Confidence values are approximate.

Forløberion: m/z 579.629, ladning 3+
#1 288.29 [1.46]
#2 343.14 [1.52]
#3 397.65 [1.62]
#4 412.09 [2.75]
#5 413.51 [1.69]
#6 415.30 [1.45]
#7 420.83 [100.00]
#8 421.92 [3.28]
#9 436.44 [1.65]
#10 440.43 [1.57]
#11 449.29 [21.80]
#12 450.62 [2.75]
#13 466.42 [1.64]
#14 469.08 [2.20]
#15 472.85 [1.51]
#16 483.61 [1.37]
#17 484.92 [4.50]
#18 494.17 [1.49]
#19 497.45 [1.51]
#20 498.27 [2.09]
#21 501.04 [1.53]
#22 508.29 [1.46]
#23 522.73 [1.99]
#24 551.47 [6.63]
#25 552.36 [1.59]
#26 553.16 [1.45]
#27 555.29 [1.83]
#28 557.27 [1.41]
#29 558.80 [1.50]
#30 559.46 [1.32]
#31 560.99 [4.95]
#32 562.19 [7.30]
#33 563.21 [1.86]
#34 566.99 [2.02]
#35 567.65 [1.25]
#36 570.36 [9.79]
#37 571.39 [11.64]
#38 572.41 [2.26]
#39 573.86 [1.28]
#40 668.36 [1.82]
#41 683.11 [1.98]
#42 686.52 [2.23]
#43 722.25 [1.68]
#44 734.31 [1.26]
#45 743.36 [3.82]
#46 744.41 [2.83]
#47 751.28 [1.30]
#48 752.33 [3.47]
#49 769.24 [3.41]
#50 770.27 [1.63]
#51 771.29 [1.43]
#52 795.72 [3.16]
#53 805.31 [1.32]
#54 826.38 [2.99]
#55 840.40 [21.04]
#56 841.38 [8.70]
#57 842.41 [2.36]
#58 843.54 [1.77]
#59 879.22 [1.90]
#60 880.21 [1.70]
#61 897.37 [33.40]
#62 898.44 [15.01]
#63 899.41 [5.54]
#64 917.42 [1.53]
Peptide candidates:
* DVKPAEEGAPPSPVESK	0.99
Formula: C75H121N19O28 | Intensity explained: 62% | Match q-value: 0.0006 | Protein's organism: Ceratopteris richardii | Precursor neutral mass: 1735.865 Da | Residues the ladder does not order: D1-E7, P11-K17
Matched peaks: 420.83 = y8^2, 449.29 = b9^2, 484.92 = y10^2, 743.36 = y7, 769.24 = b7, 770.27 = b7+i, 826.38 = b8, 840.40 = y8, 841.38 = y8+i, 897.37 = b9, 898.44 = b9+i

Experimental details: Organism(s): Ceratopteris richardii. Cleaved with trypsin. Source instrument: Orbitrap Fusion. The fragment scans are low resolution (about ±0.5 m/z).